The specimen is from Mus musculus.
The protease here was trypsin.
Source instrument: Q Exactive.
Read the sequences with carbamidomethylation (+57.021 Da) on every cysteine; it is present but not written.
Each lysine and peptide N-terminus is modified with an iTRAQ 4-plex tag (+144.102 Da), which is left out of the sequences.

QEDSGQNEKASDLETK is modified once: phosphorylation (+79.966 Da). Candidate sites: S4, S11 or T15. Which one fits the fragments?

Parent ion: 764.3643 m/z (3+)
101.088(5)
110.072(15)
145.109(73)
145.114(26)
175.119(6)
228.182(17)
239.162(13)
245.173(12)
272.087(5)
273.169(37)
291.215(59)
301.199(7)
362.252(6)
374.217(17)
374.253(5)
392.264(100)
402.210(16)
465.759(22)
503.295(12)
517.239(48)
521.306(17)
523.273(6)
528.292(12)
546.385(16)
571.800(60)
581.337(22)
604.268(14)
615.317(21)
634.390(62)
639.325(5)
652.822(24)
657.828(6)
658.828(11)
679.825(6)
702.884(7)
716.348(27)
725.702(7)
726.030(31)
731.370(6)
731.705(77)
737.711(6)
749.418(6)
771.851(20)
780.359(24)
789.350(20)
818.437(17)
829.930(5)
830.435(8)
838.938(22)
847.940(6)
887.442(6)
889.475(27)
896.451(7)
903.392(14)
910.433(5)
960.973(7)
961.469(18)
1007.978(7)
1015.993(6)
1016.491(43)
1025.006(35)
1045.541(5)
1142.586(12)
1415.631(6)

Modification at S11 explains y2 at 392.264, y3 at 521.306 and y4 at 634.390; modification at T15 does not. There is a fit between b9²⁺ at 652.822, b6 at 789.350 and b7 at 903.392 and S11, and none between b9²⁺ at 652.822, b6 at 789.350 and b7 at 903.392 and S4. The site is S11, and the peptide is written QEDSGQNEKAS[Phospho]DLETK.

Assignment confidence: 0.99
Interpreted peaks: 291.215 y1, 392.264 y2, 521.306 y3, 634.390 y4, 749.418 y5, 273.169 b1, 402.210 b2, 517.239 b3, 604.268 b4, 789.350 b6, 903.392 b7, 652.822 b9²⁺, 374.253 y2-H2O, 503.295 y3-H2O, 818.437 y6-H3PO4, 889.475 y7-H3PO4, 581.337 y8-H3PO4²⁺, 702.884 y10-H3PO4²⁺, 838.938 y13-H3PO4²⁺, 896.451 y14-H3PO4²⁺, 960.973 y15-H3PO4²⁺, 679.825 b10-NH3²⁺, 780.359 b12-H3PO4²⁺, 245.173 a1, 374.217 a2, 731.705 precursor-H3PO4³⁺, 145.109 tag ion